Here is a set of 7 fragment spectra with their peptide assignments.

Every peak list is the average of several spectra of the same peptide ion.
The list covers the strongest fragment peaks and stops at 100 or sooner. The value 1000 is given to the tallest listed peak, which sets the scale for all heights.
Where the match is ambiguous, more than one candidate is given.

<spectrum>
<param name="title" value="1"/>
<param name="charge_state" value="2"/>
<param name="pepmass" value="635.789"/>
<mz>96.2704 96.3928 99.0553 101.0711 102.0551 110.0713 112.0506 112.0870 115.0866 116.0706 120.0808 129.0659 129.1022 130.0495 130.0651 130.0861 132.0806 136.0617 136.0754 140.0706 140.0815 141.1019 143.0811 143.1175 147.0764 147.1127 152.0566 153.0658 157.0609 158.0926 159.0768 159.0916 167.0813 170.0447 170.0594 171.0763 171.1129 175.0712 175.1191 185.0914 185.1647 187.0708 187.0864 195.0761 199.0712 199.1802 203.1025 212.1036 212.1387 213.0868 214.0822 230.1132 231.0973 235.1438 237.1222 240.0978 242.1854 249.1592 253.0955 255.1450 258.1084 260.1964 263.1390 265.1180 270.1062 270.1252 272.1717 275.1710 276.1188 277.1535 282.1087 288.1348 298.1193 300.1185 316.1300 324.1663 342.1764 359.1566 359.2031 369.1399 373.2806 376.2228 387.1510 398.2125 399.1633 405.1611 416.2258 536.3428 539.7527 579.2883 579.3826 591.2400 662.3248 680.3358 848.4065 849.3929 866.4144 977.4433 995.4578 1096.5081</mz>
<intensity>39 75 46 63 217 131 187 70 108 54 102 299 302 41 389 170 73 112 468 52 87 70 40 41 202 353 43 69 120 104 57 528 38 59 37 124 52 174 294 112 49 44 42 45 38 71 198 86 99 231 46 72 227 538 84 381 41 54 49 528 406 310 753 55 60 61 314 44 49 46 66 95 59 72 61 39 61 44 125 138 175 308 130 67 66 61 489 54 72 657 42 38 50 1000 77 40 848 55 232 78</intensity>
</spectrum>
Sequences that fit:
- SSTEWTYGSPR 0.99
Calculated mass: 1269.5626 Da
Assigned peaks: 102.0551 is imm E, 112.0870 is imm R-NH3, 136.0754 is imm Y, 147.0764 is a2, 157.0609 is b2-H2O, 158.0926 is y1-NH3, 159.0916 is imm W, 167.0813 is int. SP-H2O, 175.0712 is b2, 175.1191 is y1, 185.0914 is int. SP, 203.1025 is int. TE-CO, 213.0868 is int. TE-H2O, 231.0973 is int. TE, 237.1222 is int. TY-CO, 255.1450 is y2-NH3, 258.1084 is b3-H2O, 265.1180 is int. TY, 270.1252 is int. WT-H2O, 272.1717 is y2, 276.1188 is b3, 288.1348 is int. WT, 298.1193 is int. EW-H2O, 316.1300 is int. EW, 342.1764 is y3-NH3, 359.2031 is y3, 387.1510 is b4-H2O, 398.2125 is y4-H2O, 405.1611 is b4, 416.2258 is y4, 539.7527 is y9-H2O++, 579.2883 is y5, 591.2400 is b5, 662.3248 is y6-H2O, 680.3358 is y6, 848.4065 is y7-H2O, 849.3929 is y7-NH3, 866.4144 is y7, 977.4433 is y8-H2O, 995.4578 is y8, 1096.5081 is y9

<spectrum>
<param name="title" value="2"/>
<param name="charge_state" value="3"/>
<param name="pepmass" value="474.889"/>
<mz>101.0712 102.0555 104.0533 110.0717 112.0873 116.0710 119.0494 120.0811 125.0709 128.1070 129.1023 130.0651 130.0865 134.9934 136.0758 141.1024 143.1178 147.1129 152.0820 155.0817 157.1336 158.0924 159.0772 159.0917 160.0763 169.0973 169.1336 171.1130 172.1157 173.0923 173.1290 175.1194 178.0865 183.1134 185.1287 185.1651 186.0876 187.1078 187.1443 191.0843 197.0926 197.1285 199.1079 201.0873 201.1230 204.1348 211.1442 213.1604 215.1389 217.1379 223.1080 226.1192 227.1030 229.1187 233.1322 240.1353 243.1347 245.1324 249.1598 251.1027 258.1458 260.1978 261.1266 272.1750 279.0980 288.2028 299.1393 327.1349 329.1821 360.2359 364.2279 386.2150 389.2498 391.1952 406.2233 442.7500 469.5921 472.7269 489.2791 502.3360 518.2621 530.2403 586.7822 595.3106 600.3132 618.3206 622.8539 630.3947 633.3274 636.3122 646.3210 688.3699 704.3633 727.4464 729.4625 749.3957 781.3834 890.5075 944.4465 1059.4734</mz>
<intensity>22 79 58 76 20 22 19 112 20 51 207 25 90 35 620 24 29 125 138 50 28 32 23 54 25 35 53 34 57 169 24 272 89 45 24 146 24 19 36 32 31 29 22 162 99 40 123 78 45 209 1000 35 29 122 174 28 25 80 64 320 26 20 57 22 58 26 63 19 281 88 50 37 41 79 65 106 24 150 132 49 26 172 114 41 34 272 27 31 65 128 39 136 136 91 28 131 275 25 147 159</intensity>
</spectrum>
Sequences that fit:
- SYIDYYEEGKR 0.99
Calculated mass: 1421.6463 Da
Assigned peaks: 102.0555 is imm E, 112.0873 is imm R-NH3, 136.0758 is imm Y, 158.0924 is y1-NH3, 175.1194 is y1, 201.1230 is int. ID-CO, 223.1080 is a2, 229.1187 is int. ID, 251.1027 is b2, 279.0980 is int. DY, 299.1393 is int. YY-CO, 327.1349 is int. YY, 360.2359 is y3, 391.1952 is y6++, 472.7269 is y7++, 489.2791 is y4, 530.2403 is y8++, 586.7822 is y9++, 600.3132 is y5-H2O, 618.3206 is y5, 781.3834 is y6, 944.4465 is y7, 1059.4734 is y8

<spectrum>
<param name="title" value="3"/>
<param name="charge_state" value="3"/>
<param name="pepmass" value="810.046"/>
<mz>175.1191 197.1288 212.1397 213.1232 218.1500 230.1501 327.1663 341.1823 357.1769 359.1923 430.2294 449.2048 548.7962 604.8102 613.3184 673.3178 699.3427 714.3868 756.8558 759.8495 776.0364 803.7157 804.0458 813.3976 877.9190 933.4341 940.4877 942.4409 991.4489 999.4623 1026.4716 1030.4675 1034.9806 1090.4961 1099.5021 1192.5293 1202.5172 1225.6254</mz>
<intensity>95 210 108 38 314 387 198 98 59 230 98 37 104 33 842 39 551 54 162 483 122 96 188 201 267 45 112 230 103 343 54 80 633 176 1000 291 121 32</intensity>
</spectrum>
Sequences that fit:
- TKEAN[+0.9840]EEIDGDERPETSHLTR 0.98
Calculated mass: 2427.1150 Da
Assigned peaks: 175.1191 is y1, 212.1397 is b2-H2O, 213.1232 is b2-NH3, 230.1501 is b2, 341.1823 is b3-H2O, 359.1923 is b3, 430.2294 is b4, 548.7962 is y9++, 604.8102 is y10-NH3++, 699.3427 is y12++, 714.3868 is y6, 756.8558 is y13++, 804.0458 is prec-H2O+++, 813.3976 is y14++, 877.9190 is y15++, 933.4341 is y16-H2O++, 940.4877 is y8, 942.4409 is y16++, 991.4489 is y17-NH3++, 1026.4716 is y18-H2O++, 1225.6254 is y10

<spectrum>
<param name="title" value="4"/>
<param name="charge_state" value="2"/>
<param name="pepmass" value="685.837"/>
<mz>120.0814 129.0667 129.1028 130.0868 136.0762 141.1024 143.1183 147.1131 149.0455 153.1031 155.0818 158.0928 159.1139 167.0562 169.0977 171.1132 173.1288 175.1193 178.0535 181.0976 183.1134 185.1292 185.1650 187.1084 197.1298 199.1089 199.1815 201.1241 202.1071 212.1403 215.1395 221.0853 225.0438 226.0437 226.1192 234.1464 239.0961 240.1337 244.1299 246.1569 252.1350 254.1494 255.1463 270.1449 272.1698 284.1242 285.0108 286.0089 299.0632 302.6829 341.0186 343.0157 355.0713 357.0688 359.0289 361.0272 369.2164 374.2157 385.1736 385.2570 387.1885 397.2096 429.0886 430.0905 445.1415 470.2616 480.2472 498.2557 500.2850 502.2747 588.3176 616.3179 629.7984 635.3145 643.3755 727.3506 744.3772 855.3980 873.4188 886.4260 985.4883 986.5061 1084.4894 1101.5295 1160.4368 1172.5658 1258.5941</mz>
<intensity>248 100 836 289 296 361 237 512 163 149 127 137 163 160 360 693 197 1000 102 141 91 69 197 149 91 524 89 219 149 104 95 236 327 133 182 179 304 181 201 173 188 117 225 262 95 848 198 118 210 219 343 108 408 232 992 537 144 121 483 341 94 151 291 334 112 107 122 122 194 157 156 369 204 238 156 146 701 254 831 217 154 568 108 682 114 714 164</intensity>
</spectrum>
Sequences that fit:
- TPADLEQNQQAR 0.99
Calculated mass: 1369.6586 Da
Assigned peaks: 158.0928 is y1-NH3, 171.1132 is a2, 175.1193 is y1, 181.0976 is b2-H2O, 199.1089 is b2, 246.1569 is y2, 252.1350 is b3-H2O, 270.1449 is b3, 284.1242 is int. PAD, 374.2157 is y3, 385.1736 is b4, 397.2096 is int. PADL, 470.2616 is a5, 480.2472 is b5-H2O, 498.2557 is b5, 502.2747 is y4, 616.3179 is y5, 635.3145 is y11++, 727.3506 is y6-NH3, 744.3772 is y6, 873.4188 is y7, 986.5061 is y8, 1101.5295 is y9, 1172.5658 is y10

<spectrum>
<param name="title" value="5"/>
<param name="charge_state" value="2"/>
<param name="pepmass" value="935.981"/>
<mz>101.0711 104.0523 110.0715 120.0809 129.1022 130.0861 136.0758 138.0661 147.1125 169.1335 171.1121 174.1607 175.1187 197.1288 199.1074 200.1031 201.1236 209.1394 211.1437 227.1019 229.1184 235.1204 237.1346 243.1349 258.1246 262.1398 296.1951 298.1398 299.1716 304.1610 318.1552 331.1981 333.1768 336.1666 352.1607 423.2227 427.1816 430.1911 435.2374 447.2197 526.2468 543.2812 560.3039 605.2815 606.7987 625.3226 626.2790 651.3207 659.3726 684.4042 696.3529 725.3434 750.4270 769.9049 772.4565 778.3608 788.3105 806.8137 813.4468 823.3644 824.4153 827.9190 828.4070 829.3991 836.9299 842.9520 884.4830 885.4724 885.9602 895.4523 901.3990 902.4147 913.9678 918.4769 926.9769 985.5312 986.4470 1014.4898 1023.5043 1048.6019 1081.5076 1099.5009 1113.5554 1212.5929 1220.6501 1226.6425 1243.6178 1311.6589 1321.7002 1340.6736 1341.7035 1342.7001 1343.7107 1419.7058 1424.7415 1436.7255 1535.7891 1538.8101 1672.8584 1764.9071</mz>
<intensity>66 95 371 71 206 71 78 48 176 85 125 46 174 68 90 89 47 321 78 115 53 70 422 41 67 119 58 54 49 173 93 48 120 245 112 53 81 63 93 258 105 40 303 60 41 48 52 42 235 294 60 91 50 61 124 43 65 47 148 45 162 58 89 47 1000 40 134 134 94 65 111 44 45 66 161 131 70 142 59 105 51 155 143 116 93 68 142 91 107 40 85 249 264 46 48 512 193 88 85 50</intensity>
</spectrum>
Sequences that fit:
- TPHVDTGDYIIVLNADK 0.99
Calculated mass: 1869.9472 Da
Assigned peaks: 110.0715 is imm H, 129.1022 is y1-H2O, 130.0861 is y1-NH3, 136.0758 is imm Y, 147.1125 is y1, 171.1121 is a2, 199.1074 is b2, 209.1394 is int. HV-CO, 235.1204 is int. PH, 237.1346 is int. HV, 262.1398 is y2, 299.1716 is int. LNA, 318.1552 is b3-H2O, 333.1768 is y3, 336.1666 is b3, 352.1607 is int. HVD, 430.1911 is y4-NH3, 435.2374 is b4, 447.2197 is y4, 543.2812 is y5-NH3, 560.3039 is y5, 606.7987 is b11++, 659.3726 is y6, 769.9049 is b14++, 772.4565 is y7, 823.3644 is b8, 827.9190 is y15-H2O++, 828.4070 is y15-H2O++ 13C, 836.9299 is y15++, 926.9769 is prec-H2O++, 1048.6019 is y9, 1081.5076 is b10-H2O, 1099.5009 is b10, 1212.5929 is b11, 1220.6501 is y11, 1311.6589 is b12, 1321.7002 is y12, 1419.7058 is y13-NH3, 1424.7415 is b13, 1436.7255 is y13, 1535.7891 is y14, 1672.8584 is y15

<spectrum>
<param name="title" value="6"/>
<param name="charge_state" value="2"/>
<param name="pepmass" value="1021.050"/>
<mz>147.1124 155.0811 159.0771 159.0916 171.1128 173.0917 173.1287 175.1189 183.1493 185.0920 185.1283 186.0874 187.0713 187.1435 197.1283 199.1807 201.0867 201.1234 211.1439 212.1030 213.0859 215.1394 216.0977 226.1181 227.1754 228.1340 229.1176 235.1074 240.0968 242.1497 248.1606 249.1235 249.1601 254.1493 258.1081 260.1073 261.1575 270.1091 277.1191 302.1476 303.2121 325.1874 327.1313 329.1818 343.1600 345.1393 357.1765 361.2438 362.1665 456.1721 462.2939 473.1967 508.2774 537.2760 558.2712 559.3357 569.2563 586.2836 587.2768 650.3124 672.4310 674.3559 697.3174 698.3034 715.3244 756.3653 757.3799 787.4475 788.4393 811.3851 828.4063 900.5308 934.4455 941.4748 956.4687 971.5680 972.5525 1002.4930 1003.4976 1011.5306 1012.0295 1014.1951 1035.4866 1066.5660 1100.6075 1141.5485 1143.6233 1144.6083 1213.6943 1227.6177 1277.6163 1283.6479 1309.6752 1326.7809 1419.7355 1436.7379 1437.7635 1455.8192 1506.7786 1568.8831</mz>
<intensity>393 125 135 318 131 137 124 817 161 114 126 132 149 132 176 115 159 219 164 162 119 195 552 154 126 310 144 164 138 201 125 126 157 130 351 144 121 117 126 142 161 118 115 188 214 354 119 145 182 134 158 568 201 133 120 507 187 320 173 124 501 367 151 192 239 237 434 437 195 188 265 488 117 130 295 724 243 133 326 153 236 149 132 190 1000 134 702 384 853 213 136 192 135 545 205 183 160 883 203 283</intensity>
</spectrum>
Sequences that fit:
- TNEQIELLEALLDQQKR 0.99
Calculated mass: 2040.0851 Da
Assigned peaks: 173.0917 is int. EA-CO, 175.1189 is y1, 185.1283 is int. AL, 199.1807 is int. LL-CO, 201.0867 is int. EA, 201.1234 is int. LD-CO, 216.0977 is b2, 227.1754 is int. LL, 229.1176 is int. LD, 240.0968 is int. EQ-H2O, 242.1497 is int. QI, 258.1081 is int. EQ, 303.2121 is y2, 327.1313 is b3-H2O, 345.1393 is b3, 357.1765 is int. LDQ, 456.1721 is b4-NH3, 473.1967 is b4, 559.3357 is y4, 569.2563 is b5-NH3, 586.2836 is b5, 587.2768 is b5 13C, 674.3559 is y5, 697.3174 is b6-H2O, 698.3034 is b6-NH3, 715.3244 is b6, 787.4475 is y6, 788.4393 is y6 13C, 811.3851 is b7-NH3, 828.4063 is b7, 900.5308 is y7, 941.4748 is b8, 971.5680 is y8, 1012.0295 is prec-H2O++, 1100.6075 is y9, 1141.5485 is b10, 1213.6943 is y10, 1326.7809 is y11, 1455.8192 is y12, 1568.8831 is y13

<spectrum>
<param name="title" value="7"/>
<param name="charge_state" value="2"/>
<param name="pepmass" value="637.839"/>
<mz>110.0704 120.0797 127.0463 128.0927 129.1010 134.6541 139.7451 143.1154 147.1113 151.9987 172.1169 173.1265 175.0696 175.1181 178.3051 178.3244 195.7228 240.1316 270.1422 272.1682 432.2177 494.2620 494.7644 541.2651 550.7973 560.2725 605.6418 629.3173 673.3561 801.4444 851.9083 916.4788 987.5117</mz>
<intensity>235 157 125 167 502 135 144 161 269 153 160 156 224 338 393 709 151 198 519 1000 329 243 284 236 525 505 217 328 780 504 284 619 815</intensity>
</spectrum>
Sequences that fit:
- SSIADKLQAGER 0.99
Calculated mass: 1273.6626 Da
Assigned peaks: 175.0696 is b2, 175.1181 is y1, 270.1422 is b3-H2O, 432.2177 is y4, 494.2620 is y9++, 494.7644 is y9++ 13C, 560.2725 is y5, 629.3173 is prec-NH3++, 673.3561 is y6, 801.4444 is y7, 916.4788 is y8, 987.5117 is y9

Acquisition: Sampled organism(s): Escherichia coli. Which fragmentation method? HCD.